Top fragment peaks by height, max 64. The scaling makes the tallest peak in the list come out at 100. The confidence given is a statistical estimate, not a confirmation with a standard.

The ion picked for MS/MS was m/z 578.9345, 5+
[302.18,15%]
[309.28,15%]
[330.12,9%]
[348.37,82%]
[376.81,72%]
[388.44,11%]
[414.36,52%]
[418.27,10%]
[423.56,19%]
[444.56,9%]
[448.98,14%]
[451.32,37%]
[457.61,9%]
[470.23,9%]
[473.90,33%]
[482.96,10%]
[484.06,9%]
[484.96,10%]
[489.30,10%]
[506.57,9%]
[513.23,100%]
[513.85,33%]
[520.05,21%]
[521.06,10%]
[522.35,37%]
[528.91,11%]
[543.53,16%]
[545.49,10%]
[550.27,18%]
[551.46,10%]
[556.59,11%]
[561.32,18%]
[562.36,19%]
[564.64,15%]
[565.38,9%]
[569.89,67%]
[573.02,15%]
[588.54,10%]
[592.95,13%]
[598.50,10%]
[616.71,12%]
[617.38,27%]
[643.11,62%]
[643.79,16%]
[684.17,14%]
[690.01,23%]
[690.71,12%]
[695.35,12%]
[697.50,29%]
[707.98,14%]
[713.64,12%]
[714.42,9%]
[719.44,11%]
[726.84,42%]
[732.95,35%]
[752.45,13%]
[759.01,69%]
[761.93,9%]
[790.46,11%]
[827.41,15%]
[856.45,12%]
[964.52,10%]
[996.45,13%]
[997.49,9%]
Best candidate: (+304.21)-IAQPSYPPARPASTLNVAGPFK(+304.21)
Estimated probability: 90%
Close rivals: none
Elemental formula: C121[13C]14H214N30[15N]4O35; Precursor mass error: -0.0 ppm; Cleavages seen: 9 of 21; Residues whose order the peaks leave open: S5-Y6, P7-A18
Labelled peaks: 348.37 (y3^2+), 376.81 (y4^2+), 418.27 (b1), 451.32 (y1), 489.30 (b2), 598.50 (y2), 617.38 (b3), 643.11 (y16^3+), 695.35 (y3), 697.50 (b4-NH3 or y17^3+), 726.84 (y18^3+), 752.45 (y4), 759.01 (y19^3+), 964.52 (b6)

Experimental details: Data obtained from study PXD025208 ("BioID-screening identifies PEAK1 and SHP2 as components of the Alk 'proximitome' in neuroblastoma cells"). Sample species: Homo sapiens. Recorded for this sample: strain: neuroblastoma cell line expressing inducible ALK-BirA*; material: cells; extract: streptavidin pull-down of biotinylated proteins. The protease used was trypsin. Instrument: Orbitrap Fusion Lumos; fragmentation: CID. Fragments were measured at unit resolution, so match them within 0.5 m/z.